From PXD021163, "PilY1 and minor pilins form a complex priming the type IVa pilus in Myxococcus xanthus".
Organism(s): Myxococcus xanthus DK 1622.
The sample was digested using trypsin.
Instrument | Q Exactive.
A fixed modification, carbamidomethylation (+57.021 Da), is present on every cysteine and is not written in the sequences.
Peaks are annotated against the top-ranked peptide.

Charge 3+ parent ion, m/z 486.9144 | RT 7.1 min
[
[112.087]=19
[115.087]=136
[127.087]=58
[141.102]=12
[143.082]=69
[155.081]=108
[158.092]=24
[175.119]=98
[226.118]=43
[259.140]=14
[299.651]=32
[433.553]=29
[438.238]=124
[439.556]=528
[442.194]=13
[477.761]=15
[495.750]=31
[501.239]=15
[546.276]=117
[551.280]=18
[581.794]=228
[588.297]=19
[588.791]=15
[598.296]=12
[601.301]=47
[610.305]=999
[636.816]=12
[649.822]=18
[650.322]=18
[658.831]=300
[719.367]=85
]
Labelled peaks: 610.305 y12(2+), 439.556 y13(3+), 658.831 y13(2+), 581.794 y11(2+), 115.087 a2, 438.238 y8(2+), 546.276 y10(2+), 155.081 internal PG, 175.119 y1, 719.367 y7, 143.082 b2, 127.087 internal PG-28, 601.301 y12-18(2+), 226.118 internal APG, 495.750 y9(2+), 158.092 y1-17, 112.087 imm R-17, 650.322 y13-17(2+), 649.822 y13-18(2+), 551.280 y5, 259.140 y2-17, 442.194 internal PGATD, 598.296 internal PGATDR
Potential peptides:
#1 AAPGATDRPASSTTR (99%)
Molecular formula: C58H99N21O23 | Calculated monoisotopic mass: 1457.7223 Da | Cleavages seen: 9 of 14 | Protein's organism: Myxococcus xanthus | Order taken from the database: P9-A10, S11-T14